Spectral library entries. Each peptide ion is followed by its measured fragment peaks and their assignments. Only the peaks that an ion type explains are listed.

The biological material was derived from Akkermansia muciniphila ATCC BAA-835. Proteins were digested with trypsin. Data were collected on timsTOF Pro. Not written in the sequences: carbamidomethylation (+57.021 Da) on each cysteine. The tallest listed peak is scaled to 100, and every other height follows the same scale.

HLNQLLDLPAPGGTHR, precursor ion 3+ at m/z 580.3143
229.118	2	LD internal
251.151	1	b(2)
342.202	1	LLD internal
347.181	1	b(3)-H2O
365.190	1	b(3)
465.256	1	b(8)-H2O²⁺
469.278	1	LNQL internal
470.246	4	y(4)
493.250	16	b(4)
527.266	14	y(5)
574.312	1	precursor-H2O³⁺
578.339	3	a(5)
589.308	3	b(5)-NH3
606.337	3	b(5)
607.292	3	y(6)-NH3
624.319	100	y(6)
691.420	2	a(6)
695.361	2	y(7)
719.420	10	b(6)
775.385	1	y(8)-NH3
792.408	78	y(8)
816.430	2	b(7)-H2O
817.412	2	b(7)-NH3
834.443	59	b(7)
905.487	6	y(9)
919.532	5	a(8)
930.504	2	b(8)-NH3
947.527	33	b(8)
1020.516	4	y(10)
1044.581	3	b(9)
1115.620	4	b(10)
1488.785	1	y(14)
1738.931	8	precursor
P(correct): 99%

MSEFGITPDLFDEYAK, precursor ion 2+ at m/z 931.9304
330.112	2	b(3)-H2O
348.121	14	b(3)
364.146	2	SEF internal
381.213	7	y(3)
419.227	2	FGIT internal
421.170	6	SEFG internal
427.215	2	ITPD internal
467.190	3	a(4)
495.191	7	b(4)
510.252	5	y(4)
524.215	2	a(5)
534.196	4	b(5)-H2O
549.258	2	y(9)²⁺
552.207	17	b(5)
625.283	5	y(5)
637.300	15	a(6)
647.278	10	b(6)-H2O
665.292	42	b(6)
738.347	5	a(7)
748.328	14	b(7)-H2O
758.361	3	y(13)²⁺
766.338	35	b(7)
1097.514	27	y(9)
1198.552	10	y(10)
1368.671	3	y(12)
1515.727	10	y(13)
1644.780	10	y(14)
1862.845	100	precursor
P(correct): 99%

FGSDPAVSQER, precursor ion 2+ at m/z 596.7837
205.098	1	b(2)
292.129	4	b(3)
389.144	6	b(4)-H2O
407.155	26	b(4)
432.219	2	y(3)
504.208	3	b(5)
514.243	1	y(10)-H2O²⁺
519.251	27	y(4)
557.234	1	b(6)-H2O
575.243	5	b(6)
618.317	14	y(5)
646.317	2	a(7)
656.301	1	b(7)-H2O
674.311	7	b(7)
689.355	12	y(6)
786.409	100	y(7)
901.434	13	y(8)
970.460	1	y(9)-H2O
988.467	8	y(9)
1045.488	10	y(10)
1192.558	74	precursor
P(correct): 99%

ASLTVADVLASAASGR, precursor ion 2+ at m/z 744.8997
254.151	10	b(3)-H2O
345.213	8	a(4)
355.196	38	b(4)-H2O
371.227	8	VLAS internal
373.206	24	b(4)
387.188	6	TVAD internal
390.208	24	y(4)
454.267	52	b(5)-H2O
461.245	13	y(5)
472.274	13	b(5)
525.299	17	b(6)-H2O
548.276	63	y(6)
619.314	82	y(7)
640.338	5	b(7)-H2O
658.336	20	b(7)
732.399	100	y(8)
739.398	11	b(8)-H2O
757.420	11	b(8)
831.461	35	y(9)
852.484	6	b(9)-H2O
946.495	52	y(10)
1017.525	98	y(11)
1116.609	8	y(12)
1217.639	15	y(13)
P(correct): 99%